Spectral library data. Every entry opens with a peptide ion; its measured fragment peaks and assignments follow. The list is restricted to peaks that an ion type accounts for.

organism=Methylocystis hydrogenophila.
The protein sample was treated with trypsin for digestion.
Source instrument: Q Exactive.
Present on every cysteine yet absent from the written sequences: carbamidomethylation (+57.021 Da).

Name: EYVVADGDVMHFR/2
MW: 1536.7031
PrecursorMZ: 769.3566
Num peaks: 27
110.0716 7 immonium H
120.0813 5 immonium F
136.0757 14 immonium Y
143.1179 9 int VA-CO
171.1126 9 int VA
171.1491 13 int VV-CO
175.1192 18 y_1
199.1441 10 int VV
265.1183 61 a_2
275.1026 17 b_2-H2O
293.1132 88 b_2
322.1863 10 y_2
374.1713 23 b_3-H2O
392.1817 44 b_3
459.2488 10 y_3
473.2399 6 b_4-H2O
524.2395 10 y_9^2
573.7716 12 y_10^2
590.2864 14 y_4
623.3040 6 y_11^2
689.3557 24 y_5
804.3870 6 y_6
861.4042 45 y_7
976.4302 54 y_8
1047.4673 100 y_9
1146.5359 69 y_10
1245.6097 18 y_11
Est. probability: 99%

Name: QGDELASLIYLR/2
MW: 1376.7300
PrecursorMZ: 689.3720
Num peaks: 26
101.0715 13 a_1
102.0555 12 immonium E
136.0759 16 immonium Y
158.0922 10 a_2
175.1192 28 y_1
186.0876 13 b_2
201.1225 11 int SL
245.0766 21 int DE
283.1054 10 b_3-H2O
284.0870 17 b_3-NH3
301.1141 9 b_3
302.0981 7 int GDE
412.1433 13 b_4-H2O
413.1309 32 b_4-NH3
430.1569 11 b_4
451.2663 23 y_3
526.2133 12 b_5-NH3
564.3510 16 y_4
677.4327 13 y_5
680.3676 100 parent-H2O^2
764.4676 59 y_6
835.5041 86 y_7
948.5938 24 y_8
1077.6334 10 y_9
1192.6508 12 y_10
1249.6764 9 y_11
Est. probability: 99%